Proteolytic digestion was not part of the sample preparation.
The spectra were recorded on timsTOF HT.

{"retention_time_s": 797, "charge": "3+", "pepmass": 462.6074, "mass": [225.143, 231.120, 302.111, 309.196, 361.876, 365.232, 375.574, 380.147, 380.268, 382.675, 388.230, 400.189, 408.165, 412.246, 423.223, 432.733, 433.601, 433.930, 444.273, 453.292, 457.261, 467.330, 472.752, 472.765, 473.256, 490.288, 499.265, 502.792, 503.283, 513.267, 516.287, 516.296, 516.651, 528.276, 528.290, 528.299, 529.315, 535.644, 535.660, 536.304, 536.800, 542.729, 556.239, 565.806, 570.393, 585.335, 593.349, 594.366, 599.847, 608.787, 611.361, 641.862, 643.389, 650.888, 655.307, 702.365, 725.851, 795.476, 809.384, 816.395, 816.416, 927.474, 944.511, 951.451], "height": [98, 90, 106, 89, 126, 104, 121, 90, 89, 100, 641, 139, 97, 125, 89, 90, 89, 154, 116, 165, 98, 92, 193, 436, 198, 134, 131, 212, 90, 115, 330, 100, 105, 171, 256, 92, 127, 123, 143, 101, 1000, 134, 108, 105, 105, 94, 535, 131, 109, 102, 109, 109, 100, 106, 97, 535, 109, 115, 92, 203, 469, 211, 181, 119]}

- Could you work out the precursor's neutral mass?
  Applying (m/z − 1.00728) × 3 yields 1384.800 Da.

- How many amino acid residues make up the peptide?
  Residues: 11.

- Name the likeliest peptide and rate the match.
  {"SLLKKNWQNVR": 0.99}

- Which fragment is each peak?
  388.230: y3; 400.189: y6-NH3++; 472.752: y7++; 473.256: y7++ iso1; 499.265: y4-NH3; 516.287: y4; 528.290: y8-NH3++; 536.800: y8++; 570.393: b5; 593.349: y9++; 702.365: y5; 816.416: y6; 927.474: y7-NH3; 944.511: y7

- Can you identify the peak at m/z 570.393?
  m/z 570.393 is due to b5, that is, the first 5 residues (SLLKK), charge 1+.